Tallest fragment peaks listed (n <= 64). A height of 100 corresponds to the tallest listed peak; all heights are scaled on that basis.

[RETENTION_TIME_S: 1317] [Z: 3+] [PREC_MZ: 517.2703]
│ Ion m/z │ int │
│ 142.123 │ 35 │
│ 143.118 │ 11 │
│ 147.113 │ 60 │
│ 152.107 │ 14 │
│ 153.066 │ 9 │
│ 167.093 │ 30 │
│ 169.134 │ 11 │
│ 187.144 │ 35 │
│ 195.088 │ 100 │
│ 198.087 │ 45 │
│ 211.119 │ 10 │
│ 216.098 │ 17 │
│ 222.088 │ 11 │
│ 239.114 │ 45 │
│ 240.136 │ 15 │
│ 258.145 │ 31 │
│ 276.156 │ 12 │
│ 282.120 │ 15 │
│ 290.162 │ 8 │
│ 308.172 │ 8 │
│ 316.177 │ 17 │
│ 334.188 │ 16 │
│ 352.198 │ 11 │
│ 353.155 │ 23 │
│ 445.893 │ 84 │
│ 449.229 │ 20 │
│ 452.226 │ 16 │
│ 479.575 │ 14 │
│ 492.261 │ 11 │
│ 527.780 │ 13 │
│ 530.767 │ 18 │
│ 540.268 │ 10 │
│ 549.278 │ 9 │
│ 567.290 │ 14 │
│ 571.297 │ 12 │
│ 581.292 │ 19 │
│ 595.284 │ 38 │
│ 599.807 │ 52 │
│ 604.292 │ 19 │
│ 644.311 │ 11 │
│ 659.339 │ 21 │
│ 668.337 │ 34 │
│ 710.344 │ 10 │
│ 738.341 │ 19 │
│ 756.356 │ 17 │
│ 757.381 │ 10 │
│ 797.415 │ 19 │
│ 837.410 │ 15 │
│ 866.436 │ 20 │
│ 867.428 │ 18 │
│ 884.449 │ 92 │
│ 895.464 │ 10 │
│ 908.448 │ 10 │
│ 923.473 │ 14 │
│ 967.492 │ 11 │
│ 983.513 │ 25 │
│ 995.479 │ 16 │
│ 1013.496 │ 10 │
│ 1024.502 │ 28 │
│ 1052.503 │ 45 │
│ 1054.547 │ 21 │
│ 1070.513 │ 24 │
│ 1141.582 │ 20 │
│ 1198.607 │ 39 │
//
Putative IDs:
#1 LTHGSAVSTRTYEK, probability 0.99
Modified residues: none
Chemical formula: C66H108N20O23
Bond coverage: 11 of 13
Order not shown by the fragments: T9-R10, T11-Y12
Matched peaks:
* 147.11 = y1
* 167.09 = internal HG-CO
* 187.14 = a2
* 195.09 = internal HG
* 198.09 = internal GSA-H2O
* 211.12 = internal TH-CO
* 216.10 = internal GSA
* 239.11 = internal TH
* 258.15 = y2-H2O
* 276.16 = y2
* 282.12 = internal HGS
* 334.19 = b3-H2O
* 352.20 = b3
* 353.16 = internal HGSA
* 445.89 = y12+++
* 479.58 = y13+++
* 492.26 = y8++
* 527.78 = y9++
* 540.27 = y4
* 549.28 = b6-H2O
* 567.29 = b6
* 571.30 = y10++
* 599.81 = y11++
* 668.34 = y12++
* 710.34 = y13-NH3++
* 797.42 = y6
* 866.44 = y7-H2O
* 867.43 = y7-NH3
* 884.45 = y7
* 983.51 = y8
* 1054.55 = y9
* 1141.58 = y10
* 1198.61 = y11

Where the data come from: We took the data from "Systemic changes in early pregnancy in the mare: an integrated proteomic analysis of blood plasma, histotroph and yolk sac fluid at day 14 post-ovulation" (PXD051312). organism=Equus caballus. The digesting enzyme was trypsin. The data were collected using HCD fragmentation.